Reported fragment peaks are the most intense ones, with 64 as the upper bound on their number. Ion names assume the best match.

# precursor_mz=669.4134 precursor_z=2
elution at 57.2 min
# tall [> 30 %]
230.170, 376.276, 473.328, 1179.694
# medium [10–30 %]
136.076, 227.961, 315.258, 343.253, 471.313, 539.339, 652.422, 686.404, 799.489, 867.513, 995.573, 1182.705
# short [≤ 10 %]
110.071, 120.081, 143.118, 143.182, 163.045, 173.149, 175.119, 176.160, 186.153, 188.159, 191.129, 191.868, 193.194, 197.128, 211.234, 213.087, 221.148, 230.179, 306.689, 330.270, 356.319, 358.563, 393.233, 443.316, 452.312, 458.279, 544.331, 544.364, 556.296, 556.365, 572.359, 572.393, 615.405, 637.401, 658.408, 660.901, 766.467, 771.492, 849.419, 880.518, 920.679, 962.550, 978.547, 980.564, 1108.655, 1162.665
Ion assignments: y1 +K(tmt) = 376.276 | y2 +Y = 539.339 | y3 +L = 652.422 | y4 +N = 766.467 | y5 +T = 867.513 | y6 +Q = 995.573 | b1 +(tmt)-L = 343.253 | b2 +Q = 471.313 | b3 +T = 572.359 | b4 +N = 686.404 | b5 +L = 799.489 | b6 +Y = 962.550 | y6-NH3 = 978.547 | a1 = 315.258 | a2 = 443.316 | a3 = 544.364 | a4 = 658.408 | a5 = 771.492 | precursor-NH3(2+) = 660.901 | Imm-Y = 136.076 | cleaved tag = 230.170
Rank 1: (tmt)-LQTNLYK(tmt) [almost certain, 99%]
Mods: a TMT 6/10/11-plex tag on the N-terminus and a TMT 6/10/11-plex tag on K7
Monoisotopic mass: 1336.8120 Da
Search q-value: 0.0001
Protein match: LD16414p (slow, Q95RQ1)
Position in protein: 479-485
Species: Drosophila melanogaster
Order not fixed by the main ion series: none

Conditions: The sample comes from Drosophila melanogaster. Recorded for this sample: material: embryos; time: 18-24 h after egg laying; extract: anti-HA immunoprecipitation; mixed conditions: BRWD3-HA IP and Oregon-R control IP, 3 replicates each. The sample was digested using trypsin. Mass spectrometer Orbitrap Fusion, fragmentation HCD.